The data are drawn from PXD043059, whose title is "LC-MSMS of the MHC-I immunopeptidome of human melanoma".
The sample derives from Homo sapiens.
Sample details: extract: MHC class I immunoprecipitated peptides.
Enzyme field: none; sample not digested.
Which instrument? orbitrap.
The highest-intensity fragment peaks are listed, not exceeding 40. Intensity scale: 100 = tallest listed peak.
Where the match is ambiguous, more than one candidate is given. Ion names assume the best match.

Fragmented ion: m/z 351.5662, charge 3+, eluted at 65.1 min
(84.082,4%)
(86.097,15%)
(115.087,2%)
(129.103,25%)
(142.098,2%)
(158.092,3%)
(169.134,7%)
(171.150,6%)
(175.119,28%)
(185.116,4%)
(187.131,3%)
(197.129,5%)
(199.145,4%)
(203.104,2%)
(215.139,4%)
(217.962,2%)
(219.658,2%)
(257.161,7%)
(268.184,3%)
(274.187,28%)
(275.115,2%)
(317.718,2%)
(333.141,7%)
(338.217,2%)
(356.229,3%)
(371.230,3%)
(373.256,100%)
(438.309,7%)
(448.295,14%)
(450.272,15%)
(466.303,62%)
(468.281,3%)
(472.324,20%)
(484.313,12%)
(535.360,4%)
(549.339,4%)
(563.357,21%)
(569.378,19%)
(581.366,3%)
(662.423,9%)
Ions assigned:
175.119,y1
274.187,y2
373.256,y3
187.131,y3++
472.324,y4
569.378,y5
371.230,b3
484.313,b4
581.366,b5
158.092,y1-NH3
257.161,y2-NH3
356.229,y3-NH3
466.303,b4-H2O
563.357,b5-H2O
662.423,b6-H2O
215.139,a2
169.134,internal-PV-CO
171.150,internal-VV-CO
197.129,internal-PV
199.145,internal-VV
438.309,internal-KIPV
84.082,immonium K-NH3
86.097,immonium L/I
Suggested sequence: EIKIPVVVR [almost certain, 99%]
Modifications: none; Formula: C49H89N13O12; Mass error: +1.3 ppm; Share of listed intensity explained: 80%; Source protein: Succinate--CoA ligase [ADP-forming] subunit beta, mitochondrial (SUCLA2, Q9P2R7); Organism: Homo sapiens